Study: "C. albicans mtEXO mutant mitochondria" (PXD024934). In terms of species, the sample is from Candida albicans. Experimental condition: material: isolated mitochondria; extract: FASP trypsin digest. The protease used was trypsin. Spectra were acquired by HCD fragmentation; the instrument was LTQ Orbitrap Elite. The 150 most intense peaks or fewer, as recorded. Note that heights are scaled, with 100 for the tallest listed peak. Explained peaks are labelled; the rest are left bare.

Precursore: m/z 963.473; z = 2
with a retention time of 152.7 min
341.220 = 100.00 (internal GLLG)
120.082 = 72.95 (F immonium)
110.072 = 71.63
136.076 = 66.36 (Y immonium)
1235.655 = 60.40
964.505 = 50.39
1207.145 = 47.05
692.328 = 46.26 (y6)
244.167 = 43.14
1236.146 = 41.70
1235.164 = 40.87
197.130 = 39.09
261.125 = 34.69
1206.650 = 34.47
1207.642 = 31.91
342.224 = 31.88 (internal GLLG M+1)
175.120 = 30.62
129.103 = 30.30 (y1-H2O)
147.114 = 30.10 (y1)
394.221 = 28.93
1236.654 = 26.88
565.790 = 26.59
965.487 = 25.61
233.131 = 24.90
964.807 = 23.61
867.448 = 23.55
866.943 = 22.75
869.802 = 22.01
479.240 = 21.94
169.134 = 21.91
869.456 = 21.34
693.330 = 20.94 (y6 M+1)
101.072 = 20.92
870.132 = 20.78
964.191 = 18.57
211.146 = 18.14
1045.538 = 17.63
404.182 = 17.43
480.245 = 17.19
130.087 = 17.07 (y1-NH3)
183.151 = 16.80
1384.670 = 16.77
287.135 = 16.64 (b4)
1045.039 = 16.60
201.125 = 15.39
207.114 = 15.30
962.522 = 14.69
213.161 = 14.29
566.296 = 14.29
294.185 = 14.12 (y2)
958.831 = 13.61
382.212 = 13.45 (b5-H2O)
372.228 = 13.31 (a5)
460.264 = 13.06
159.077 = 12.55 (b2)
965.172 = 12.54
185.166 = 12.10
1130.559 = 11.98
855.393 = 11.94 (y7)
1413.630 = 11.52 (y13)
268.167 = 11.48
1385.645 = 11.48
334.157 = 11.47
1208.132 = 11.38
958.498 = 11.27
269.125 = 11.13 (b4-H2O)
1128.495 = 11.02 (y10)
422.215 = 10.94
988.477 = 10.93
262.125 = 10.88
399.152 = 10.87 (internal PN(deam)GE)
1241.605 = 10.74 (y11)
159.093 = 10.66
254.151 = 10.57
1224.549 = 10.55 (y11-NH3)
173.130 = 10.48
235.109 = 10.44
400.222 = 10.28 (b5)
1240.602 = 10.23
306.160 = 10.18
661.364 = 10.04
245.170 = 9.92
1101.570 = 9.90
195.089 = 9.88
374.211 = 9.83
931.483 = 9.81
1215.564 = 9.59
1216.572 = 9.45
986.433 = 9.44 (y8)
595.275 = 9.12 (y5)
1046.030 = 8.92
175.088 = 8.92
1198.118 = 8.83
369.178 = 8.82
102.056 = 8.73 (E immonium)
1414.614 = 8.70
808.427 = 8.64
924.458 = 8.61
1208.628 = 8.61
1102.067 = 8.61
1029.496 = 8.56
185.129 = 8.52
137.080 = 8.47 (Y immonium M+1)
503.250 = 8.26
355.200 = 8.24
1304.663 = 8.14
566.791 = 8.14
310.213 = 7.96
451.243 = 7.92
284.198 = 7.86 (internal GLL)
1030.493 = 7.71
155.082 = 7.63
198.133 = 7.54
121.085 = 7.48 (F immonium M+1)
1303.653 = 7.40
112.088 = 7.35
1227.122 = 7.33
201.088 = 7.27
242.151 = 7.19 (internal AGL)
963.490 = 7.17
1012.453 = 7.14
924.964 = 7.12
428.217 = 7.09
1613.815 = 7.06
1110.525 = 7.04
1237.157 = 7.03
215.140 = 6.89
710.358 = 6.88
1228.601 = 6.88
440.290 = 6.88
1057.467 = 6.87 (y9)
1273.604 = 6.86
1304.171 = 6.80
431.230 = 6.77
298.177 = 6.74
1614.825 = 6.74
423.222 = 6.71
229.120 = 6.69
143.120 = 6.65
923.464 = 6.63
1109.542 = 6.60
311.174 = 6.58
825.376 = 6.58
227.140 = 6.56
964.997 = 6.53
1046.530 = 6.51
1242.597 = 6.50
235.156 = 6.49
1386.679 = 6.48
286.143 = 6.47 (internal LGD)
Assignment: SAAGLLGDIAAMYPN(deam)GEFK
Confidence: fairly high
Mods: deamidation on N15; Calculated monoisotopic mass: 1924.9241 Da; Matched intensity: 27%; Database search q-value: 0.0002; Protein match: Importin-95 (CAALFM_C102240WA, Q59VX7); Residues: 811-829; Species: Candida albicans; Observed mass: 1924.931 Da